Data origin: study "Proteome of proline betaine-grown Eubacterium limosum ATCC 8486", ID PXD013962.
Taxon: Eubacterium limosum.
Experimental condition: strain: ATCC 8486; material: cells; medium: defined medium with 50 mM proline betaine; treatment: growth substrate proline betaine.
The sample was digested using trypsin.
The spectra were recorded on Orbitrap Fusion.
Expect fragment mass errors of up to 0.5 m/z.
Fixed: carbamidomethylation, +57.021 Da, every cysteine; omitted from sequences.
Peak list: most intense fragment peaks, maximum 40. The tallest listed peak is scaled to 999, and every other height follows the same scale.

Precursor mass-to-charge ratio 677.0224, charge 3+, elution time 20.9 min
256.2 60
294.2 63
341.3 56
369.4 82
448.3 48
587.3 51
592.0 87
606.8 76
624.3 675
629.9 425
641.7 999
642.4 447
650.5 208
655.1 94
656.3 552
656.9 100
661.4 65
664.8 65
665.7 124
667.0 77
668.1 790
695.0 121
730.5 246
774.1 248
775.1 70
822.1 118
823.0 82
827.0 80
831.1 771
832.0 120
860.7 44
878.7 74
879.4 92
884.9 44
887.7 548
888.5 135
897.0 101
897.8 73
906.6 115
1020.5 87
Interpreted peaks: 256.2 -> b3; 341.3 -> a4; 369.4 -> b4; 592.0 -> y18+++; 629.9 -> y19+++; 641.7 -> b7; 695.0 -> y14++; 730.5 -> y15++; 774.1 -> y16++; 822.1 -> y17-H2O++; 827.0 -> b18++; 831.1 -> y17++; 878.7 -> y18-H2O++; 887.7 -> y18++
Best hit: AAILNSANAAAAN[Deamidated]TTAKPETK
Reliability: 40%
Alternative assignments: AAILNSAN[Deamidated]AAAANTTAKPETK (prob. 25%)
Localization is not certain.
Observed mass: 2028.045 Da